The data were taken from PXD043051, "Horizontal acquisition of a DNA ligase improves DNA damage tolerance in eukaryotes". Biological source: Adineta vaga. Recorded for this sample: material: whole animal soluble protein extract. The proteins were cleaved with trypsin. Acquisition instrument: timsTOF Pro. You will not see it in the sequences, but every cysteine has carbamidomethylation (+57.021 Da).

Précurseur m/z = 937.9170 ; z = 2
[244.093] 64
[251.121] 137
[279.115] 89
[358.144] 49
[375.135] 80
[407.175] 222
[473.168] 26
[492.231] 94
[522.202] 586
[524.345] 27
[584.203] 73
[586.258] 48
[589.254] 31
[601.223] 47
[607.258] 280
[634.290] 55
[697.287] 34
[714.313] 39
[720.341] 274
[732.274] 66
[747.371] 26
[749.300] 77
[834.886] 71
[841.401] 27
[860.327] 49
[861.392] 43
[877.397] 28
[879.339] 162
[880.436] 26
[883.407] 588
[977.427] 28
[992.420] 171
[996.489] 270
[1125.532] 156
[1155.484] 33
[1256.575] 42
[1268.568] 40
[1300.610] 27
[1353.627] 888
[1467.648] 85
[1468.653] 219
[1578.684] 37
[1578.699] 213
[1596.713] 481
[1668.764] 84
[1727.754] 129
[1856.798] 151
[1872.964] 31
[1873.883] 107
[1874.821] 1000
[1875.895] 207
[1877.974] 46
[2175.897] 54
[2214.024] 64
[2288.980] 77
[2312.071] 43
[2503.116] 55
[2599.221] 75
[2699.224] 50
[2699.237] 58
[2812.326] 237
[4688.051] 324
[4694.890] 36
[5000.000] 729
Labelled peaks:
int(QD)	244.093
a2	251.121
b2	279.115
int(PME)	358.144
int(MQD)	375.135
b3	407.175
int(DPME)	473.168
y4	492.231
b4	522.202
y5	607.258
int(PMEIY)	634.290
y6	720.341
int(PMEIYI)	747.371
b7	879.339
y7	883.407
b8	992.420
y8	996.489
y9	1125.532
b9	1155.484
y10	1256.575
b10	1268.568
y11	1353.627
y12	1468.653
y13-H2O	1578.699
y13	1596.713
y14	1727.754
p	1874.821
Best hit: FMQDPMEIYIDDETK
Probability correct: 99%
Not ruled out: none in contention
PTMs: none; Molecular formula: C82H123N17O29S2; Precursor mass error: +4.3 ppm; Matched intensity: 66%; Observed mass: 1873.819 Da; Order taken from the database: D12-K15